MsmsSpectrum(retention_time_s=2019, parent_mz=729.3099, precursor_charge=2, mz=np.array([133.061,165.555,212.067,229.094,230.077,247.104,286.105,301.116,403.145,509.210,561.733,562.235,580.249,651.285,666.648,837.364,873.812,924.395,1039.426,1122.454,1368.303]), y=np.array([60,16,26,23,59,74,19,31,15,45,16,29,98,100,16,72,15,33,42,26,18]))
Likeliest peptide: DGAQHAAWSDTANN (0.90)
Modifications: none | Error: +5.8 ppm | Intensity explained: 85% | Cleavages seen: 8 of 13 | Cleavage: one end was not made by the enzyme | Order not shown by the fragments: D1-H5, T11-A12
What each peak is:
* 133.061 = y1 +N
* 247.104 = y2 +N
* 509.210 = b5
* 580.249 = b6 +A
* 651.285 = b7 +A
* 837.364 = b8 +W
* 924.395 = b9 +S
* 1039.426 = b10 +D
* 229.094 = y2-H2O
* 230.077 = y2-NH3
* 301.116 = y3-NH3
* 562.235 = b6-H2O
* 1122.454 = b11-H2O
* 561.733 = b11-H2O^2

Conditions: Digestion: Asp-N. Mass spectrometer Orbitrap Exploris 480, fragmentation HCD.